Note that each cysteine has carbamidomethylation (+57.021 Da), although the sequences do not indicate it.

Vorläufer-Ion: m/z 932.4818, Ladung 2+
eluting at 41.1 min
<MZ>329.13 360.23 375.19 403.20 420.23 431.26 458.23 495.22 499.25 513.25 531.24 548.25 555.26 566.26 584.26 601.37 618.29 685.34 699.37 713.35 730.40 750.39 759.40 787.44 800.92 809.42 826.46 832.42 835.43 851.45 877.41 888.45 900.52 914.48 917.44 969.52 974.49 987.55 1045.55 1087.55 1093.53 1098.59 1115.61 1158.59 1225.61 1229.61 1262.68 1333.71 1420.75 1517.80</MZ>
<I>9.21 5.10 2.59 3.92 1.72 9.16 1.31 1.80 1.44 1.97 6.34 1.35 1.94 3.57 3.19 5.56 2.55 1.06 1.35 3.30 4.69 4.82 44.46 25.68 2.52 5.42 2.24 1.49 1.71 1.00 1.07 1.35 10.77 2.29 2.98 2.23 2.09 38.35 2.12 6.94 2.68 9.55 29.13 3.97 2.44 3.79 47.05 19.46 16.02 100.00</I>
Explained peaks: {"360.23": "y4", "431.26": "y5 +A", "601.37": "y7 +AV", "730.40": "y8 +E", "787.44": "y9 +G", "900.52": "y10 +L", "987.55": "y11 +S", "1115.61": "y12 +Q", "1262.68": "y13 +F", "1333.71": "y14 +A", "1420.75": "y15 +S", "1517.80": "y16 +P", "759.40": "y16++", "531.24": "b6", "877.41": "b9 +AFQ", "1098.59": "y12-NH3", "750.39": "y16-H2O++", "800.92": "y17-H2O++", "584.26": "b7-H2O", "403.20": "int PSAF", "618.29": "int PSAFQS"}
Likeliest peptide: SASTPSAFQSLGEAVAAAAK, 0.99
Modified residues: none | Chemical formula: C80H130N22O29 | Calculated mass: 1862.9374 Da | Mass error: +6.2 ppm | Explained intensity: 83% | Cleavages seen: 12 of 19 | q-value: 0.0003 | Order not fixed by the main ion series: S1-T4, A14-V15, A17-K20

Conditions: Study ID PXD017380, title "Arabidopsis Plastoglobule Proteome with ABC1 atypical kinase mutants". The sample originates from Arabidopsis thaliana. Recorded for this sample: strain: Col-0; time: 2.5 weeks growth; medium: soil, 16 hour photoperiod. Protein cleavage by trypsin. MS used: Q Exactive.